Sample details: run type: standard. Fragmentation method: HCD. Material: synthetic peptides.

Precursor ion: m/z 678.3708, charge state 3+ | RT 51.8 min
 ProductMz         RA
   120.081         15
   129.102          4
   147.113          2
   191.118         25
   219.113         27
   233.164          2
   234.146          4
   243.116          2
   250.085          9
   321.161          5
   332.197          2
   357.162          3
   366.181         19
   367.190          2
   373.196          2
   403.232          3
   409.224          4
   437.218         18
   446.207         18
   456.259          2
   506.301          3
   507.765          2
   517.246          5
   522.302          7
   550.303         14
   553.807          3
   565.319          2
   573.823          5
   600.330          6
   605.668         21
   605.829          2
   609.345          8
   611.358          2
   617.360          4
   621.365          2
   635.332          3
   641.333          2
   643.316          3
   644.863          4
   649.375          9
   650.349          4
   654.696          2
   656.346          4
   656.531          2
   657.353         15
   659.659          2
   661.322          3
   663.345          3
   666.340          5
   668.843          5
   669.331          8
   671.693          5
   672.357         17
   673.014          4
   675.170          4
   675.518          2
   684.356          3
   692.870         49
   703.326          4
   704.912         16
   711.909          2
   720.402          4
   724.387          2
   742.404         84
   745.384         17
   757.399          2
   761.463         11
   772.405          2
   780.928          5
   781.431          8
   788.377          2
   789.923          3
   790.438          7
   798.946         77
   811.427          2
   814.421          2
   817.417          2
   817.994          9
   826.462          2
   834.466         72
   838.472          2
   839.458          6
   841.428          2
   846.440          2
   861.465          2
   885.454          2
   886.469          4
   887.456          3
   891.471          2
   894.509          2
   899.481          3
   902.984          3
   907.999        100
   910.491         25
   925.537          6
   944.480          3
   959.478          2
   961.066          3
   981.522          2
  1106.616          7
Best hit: AFFALVANGVRAAPLWDSK
Match confidence: 0.99
Modified residues: none
Elemental formula: C96H145N25O24
Calculated mass: 2032.0894 Da
Precursor error: +0.6 ppm
Matched intensity: 61%
Bonds covered: 14 of 18
Residues the ladder does not order: V10-R11, P14-D17
Peaks accounted for: 907.999 y(17)²⁺ | 742.404 y(14)²⁺ | 798.946 y(15)²⁺ | 692.870 y(13)²⁺ | 219.113 b(2) | 191.118 a(2) | 605.668 y(17)³⁺ | 366.181 b(3) | 437.218 b(4) | 745.384 y(6) | 120.081 immonium F | 657.353 y(12)²⁺ | 550.303 b(5) | 649.375 b(6) | 609.345 b(12)²⁺ | 790.438 y(15)-NH3²⁺ | 600.330 y(11)²⁺ | 573.823 b(11)²⁺ | 517.246 y(4)-H2O | 129.102 y(1)-H2O | 644.863 b(13)²⁺ | 234.146 y(2) | 409.224 a(4) | 720.402 b(7) | 899.481 y(17)-NH3²⁺ | 887.456 y(8) | 684.356 y(13)-NH3²⁺ | 332.197 internal FAL | 147.113 y(1) | 565.319 b(11)-NH3²⁺ | 891.471 b(9) | 981.522 y(18)²⁺ | 817.417 b(8)-NH3 | 373.196 y(6)²⁺